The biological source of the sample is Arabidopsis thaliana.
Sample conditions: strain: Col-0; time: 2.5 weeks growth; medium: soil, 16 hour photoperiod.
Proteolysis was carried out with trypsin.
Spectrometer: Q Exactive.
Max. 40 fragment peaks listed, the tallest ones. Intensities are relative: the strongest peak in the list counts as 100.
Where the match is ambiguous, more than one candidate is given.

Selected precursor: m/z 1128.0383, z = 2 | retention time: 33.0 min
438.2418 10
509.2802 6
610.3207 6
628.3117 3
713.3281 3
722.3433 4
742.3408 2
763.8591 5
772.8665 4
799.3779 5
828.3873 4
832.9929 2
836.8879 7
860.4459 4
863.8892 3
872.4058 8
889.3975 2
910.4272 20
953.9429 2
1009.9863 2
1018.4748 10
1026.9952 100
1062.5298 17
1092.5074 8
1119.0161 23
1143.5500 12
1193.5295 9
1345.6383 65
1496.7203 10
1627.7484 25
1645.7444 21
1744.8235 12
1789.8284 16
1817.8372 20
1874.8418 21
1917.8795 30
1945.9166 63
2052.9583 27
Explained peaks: [(438.24, "y4"), (509.28, "y5"), (610.32, "y6"), (628.31, "b6"), (722.34, "y7-17"), (742.34, "b7-17"), (889.40, "b8-17"), (910.43, "y9"), (1018.47, "y19-17^2"), (1027.00, "y19^2"), (1062.53, "b9"), (1092.51, "y20^2"), (1119.02, "p-18^2"), (1193.53, "y12"), (1345.64, "b12"), (1496.72, "y14"), (1627.75, "y15"), (1645.74, "b15"), (1789.83, "a17"), (1817.84, "b17"), (1874.84, "b18"), (1945.92, "b19"), (2052.96, "y19")]
Possible sequences:
1. AMPNTLMFRPADGNETAGAYK (very high)
Elemental formula: C97H151N27O31S2
Theoretical neutral mass: 2254.0511 Da
Intensity explained: 83%
Cleavages seen: 11 of 20
Order taken from the database: P3-L6, F8-R9, P10-D12, G13-E15, Y20-K21